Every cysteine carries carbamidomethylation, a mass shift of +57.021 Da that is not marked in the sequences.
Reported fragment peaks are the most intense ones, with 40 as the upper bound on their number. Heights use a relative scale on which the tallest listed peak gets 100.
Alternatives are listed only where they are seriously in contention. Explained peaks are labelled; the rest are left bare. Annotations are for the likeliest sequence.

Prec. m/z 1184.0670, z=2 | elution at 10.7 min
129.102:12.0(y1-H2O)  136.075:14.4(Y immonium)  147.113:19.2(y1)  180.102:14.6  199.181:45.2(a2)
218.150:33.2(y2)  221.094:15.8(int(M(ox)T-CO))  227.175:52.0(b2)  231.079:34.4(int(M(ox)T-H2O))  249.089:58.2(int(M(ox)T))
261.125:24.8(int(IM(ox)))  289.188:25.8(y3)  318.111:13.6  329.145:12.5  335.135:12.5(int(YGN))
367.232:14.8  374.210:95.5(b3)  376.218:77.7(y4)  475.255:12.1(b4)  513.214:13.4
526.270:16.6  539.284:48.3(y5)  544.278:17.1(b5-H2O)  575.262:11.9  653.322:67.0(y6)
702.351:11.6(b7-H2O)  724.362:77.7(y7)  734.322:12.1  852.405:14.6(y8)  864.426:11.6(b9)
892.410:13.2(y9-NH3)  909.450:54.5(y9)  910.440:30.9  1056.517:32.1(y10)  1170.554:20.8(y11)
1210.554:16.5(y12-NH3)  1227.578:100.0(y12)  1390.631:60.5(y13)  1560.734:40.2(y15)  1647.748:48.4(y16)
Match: IIM(ox)TSSASGIYGNFGQANYSAAK [likely]; ILM(ox)TSSASGIYGNFGQANYSAAK [unlikely]
Mass alone cannot separate the I and L versions.

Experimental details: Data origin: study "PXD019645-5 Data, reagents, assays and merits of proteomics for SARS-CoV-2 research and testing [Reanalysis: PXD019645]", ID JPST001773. The protein sample was treated with trypsin for digestion. The mass spectrometer used for acquisition was Orbitrap Fusion Lumos.